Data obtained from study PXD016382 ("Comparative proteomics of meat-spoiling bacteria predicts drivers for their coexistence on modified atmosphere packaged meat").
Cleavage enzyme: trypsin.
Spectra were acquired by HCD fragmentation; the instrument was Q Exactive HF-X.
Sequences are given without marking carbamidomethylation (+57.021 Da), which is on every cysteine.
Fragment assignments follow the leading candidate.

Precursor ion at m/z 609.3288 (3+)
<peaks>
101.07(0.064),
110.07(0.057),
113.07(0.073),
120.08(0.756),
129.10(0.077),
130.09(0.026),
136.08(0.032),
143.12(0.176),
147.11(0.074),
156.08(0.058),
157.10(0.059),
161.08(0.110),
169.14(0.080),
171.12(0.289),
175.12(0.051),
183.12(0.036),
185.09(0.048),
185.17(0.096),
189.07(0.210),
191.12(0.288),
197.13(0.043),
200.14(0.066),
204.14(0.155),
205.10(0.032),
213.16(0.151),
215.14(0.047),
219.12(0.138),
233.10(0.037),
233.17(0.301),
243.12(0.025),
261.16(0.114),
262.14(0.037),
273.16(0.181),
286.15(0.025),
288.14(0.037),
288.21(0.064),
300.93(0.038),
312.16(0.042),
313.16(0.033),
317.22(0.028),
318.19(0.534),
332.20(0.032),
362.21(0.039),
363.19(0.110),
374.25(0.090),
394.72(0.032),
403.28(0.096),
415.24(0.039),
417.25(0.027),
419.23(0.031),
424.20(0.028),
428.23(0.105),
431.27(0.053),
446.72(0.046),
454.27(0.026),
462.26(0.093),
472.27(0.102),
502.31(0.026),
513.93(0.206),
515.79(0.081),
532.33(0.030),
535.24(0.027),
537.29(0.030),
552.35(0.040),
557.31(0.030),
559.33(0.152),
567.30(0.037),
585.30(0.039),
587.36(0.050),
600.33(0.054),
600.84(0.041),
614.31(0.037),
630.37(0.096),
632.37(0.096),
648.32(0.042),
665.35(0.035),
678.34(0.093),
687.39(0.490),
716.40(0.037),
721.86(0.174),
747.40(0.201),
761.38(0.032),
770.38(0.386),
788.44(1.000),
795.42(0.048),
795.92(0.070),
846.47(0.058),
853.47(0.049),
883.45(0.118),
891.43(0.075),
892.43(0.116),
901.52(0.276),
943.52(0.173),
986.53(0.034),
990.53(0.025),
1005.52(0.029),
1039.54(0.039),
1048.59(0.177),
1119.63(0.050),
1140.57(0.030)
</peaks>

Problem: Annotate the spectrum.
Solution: y1+ (147.11); y2+ (262.14); y3+ (363.19); y4+ (462.26); y6+ (632.37); y7+ (747.40); y8+ (846.47); y9+ (943.52); y9++ (472.27); b2+ (219.12); b8+ (883.45); y1-H2O+ (129.10); y1-NH3+ (130.09); y15-H2O++ (795.42); y15-NH3++ (795.92); a2+ (191.12); DGI internal (286.15); PVD internal (312.16); TAHN internal (424.20); immonium Q (101.07); immonium H (110.07); immonium F (120.08)

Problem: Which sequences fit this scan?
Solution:
1) AFQTAHNLPVDGIVTDK (prob. 0.99)
Probably mixed in: VAFITGAGQGIGK (2+), giving b2+ (171.12); y2+ (204.14); y3+ (317.22); b3+ (318.19); y4+ (374.25); b4+ (431.27); y5+ (502.31); y6+ (559.33); y7+ (630.37); y8+ (687.39); y9+ (788.44); y10+ (901.52); y11+ (1048.59); y12+ (1119.63)